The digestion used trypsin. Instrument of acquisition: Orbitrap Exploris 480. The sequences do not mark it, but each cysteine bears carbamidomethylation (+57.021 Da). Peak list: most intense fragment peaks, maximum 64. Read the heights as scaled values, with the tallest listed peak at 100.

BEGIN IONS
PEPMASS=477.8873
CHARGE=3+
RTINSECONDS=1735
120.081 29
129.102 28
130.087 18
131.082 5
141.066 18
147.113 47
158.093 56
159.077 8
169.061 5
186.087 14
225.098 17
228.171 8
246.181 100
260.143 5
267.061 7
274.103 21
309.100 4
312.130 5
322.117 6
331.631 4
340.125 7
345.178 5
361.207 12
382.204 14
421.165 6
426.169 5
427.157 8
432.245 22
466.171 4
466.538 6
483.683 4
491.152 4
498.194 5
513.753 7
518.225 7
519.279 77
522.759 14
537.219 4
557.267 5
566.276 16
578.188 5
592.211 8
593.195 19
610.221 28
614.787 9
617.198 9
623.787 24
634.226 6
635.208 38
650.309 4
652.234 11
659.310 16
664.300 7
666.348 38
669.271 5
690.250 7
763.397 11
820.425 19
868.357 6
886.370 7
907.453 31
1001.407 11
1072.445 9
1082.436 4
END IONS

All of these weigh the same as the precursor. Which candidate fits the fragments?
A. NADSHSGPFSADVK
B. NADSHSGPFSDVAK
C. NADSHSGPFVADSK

NADSHSGPFSADVK, choice A. b and y ions with a match: 17 for A, 15 for B and 14 for C.

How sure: 99%
Annotated peaks: immonium F at 120.081, y1-H2O at 129.102, y1-NH3 at 130.087, internal-SA-CO at 131.082, internal-SA-H2O at 141.066, y1 at 147.113, a2 at 158.093, internal-SA at 159.077, b2-NH3 at 169.061, b2 at 186.087, internal-SH at 225.098, y2-H2O at 228.171, y2 at 246.181, y5++ at 260.143, internal-ADS at 274.103, internal-SHS at 312.130, internal-DSH-H2O at 322.117, internal-DSH at 340.125, y3 at 361.207, y7++ at 382.204, internal-DSHS at 427.157, y4 at 432.245, y10-H2O++ at 513.753, internal-PFSAD at 518.225, y5 at 519.279, y10++ at 522.759, y11-H2O++ at 557.267, y11++ at 566.276, y12-H2O++ at 614.787, y12++ at 623.787, y13-H2O++ at 650.309, b7-NH3 at 652.234, y13++ at 659.310, y6 at 666.348, b7 at 669.271, y7 at 763.397, y8 at 820.425, y9 at 907.453